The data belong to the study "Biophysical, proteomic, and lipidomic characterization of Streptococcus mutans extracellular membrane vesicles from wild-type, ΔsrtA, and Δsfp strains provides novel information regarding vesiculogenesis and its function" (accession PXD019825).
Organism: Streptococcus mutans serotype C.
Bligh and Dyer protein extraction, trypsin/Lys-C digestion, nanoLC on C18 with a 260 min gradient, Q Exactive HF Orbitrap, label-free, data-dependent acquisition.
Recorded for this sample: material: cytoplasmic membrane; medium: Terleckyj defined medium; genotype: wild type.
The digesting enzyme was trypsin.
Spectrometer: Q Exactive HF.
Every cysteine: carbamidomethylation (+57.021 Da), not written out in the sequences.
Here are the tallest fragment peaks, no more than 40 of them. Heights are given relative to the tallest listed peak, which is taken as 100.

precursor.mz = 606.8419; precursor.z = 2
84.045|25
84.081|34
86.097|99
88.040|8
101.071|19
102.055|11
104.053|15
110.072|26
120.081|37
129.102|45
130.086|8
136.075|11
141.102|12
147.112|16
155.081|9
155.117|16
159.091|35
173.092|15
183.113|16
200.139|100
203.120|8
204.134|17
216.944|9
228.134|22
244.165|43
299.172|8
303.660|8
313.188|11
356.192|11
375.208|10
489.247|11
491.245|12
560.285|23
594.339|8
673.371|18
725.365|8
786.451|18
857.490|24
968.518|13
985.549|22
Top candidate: NIQALLANMPK
Probability correct: 0.99
Molecular formula: C53H93N15O15S
Monoisotopic mass: 1211.6696 Da
Error: -0.3 ppm
Share of listed intensity explained: 69%
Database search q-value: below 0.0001
Order not fixed by the main ion series: N1-I2
Ion assignments:
84.045|25 immonium Q-NH3
84.081|34 immonium K-NH3
86.097|99 immonium L/I
88.040|8 unknown
101.071|19 immonium Q
102.055|11 unknown
104.053|15 immonium M
110.072|26 unknown
120.081|37 unknown
129.102|45 y1-H2O
130.086|8 y1-NH3
136.075|11 unknown
141.102|12 unknown
147.112|16 y1
155.081|9 unknown
155.117|16 unknown
159.091|35 unknown
173.092|15 unknown
183.113|16 unknown
200.139|100 a2
203.120|8 unknown
204.134|17 unknown
216.944|9 unknown
228.134|22 b2
244.165|43 y2
299.172|8 int LAN
303.660|8 unknown
313.188|11 int IQA
356.192|11 b3
375.208|10 y3
489.247|11 y4
491.245|12 unknown
560.285|23 y5
594.339|8 unknown
673.371|18 y6
725.365|8 unknown
786.451|18 y7
857.490|24 y8
968.518|13 y9-NH3
985.549|22 y9